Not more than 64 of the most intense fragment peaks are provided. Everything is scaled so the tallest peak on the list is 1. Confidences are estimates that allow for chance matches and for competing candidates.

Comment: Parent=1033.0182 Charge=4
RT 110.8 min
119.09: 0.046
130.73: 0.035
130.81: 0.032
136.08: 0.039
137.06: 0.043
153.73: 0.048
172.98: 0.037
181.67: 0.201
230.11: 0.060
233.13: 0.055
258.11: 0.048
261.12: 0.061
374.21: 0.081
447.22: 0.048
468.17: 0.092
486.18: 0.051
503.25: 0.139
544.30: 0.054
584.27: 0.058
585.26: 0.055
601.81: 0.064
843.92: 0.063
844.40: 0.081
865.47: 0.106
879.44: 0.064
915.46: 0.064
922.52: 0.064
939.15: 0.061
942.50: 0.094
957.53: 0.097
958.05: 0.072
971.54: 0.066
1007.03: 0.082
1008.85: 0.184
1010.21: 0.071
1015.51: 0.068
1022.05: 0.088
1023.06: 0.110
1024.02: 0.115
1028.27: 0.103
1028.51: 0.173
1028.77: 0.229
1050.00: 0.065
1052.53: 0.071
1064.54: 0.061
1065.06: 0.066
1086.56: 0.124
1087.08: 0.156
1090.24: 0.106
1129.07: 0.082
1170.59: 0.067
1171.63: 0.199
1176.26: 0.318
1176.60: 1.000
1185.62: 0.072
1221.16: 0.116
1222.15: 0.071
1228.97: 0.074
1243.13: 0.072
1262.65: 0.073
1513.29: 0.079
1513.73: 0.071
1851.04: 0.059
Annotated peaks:
* 544.30 = y(9)++
* 601.81 = y(10)++ +D
* 843.92 = y(16)++
* 879.44 = y(17)++ +A
* 1007.03 = y(20)++ +ALA
* 1064.54 = y(21)++ +D
* 1008.85 = y(29)+++
* 1176.26 = y(33)+++
* 258.11 = b(2) +QE
* 1176.60 = y(23)-NH3++
* 486.18 = b(5)-NH3
* 584.27 = b(6)-H2O
* 585.26 = b(6)-NH3
* 1050.00 = b(19)-NH3++
* 230.11 = a(2)
* 1028.27 = p-H2O++++
* 1028.51 = p-NH3++++
* 233.13 = internal-PY-CO
* 261.12 = internal-PY
* 374.21 = internal-PYL
* 503.25 = internal-PYLE
* 136.08 = imm(Y)
* 1028.77 = p-NH3++++ isotope
Suggested sequence: QESTGVPYLEPLSDKDIQDALAAAAAVGDDRIQQQTTGR via the M+1 peak (toss-up); alternatively QESTGVPYLEPLSDKDIQ[+0.9840]DALAAAAAVGDDRIQQQTTGR (long shot)
Either deamidation, or the instrument picked a heavier isotope.
Measured neutral mass: 4128.044 Da (M+1 peak)

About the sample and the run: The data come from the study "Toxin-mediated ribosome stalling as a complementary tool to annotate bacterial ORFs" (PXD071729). The origin of the sample is Mycobacterium tuberculosis H37Rv. Proteins were proteolysed with trypsin. Data acquired on Orbitrap Eclipse.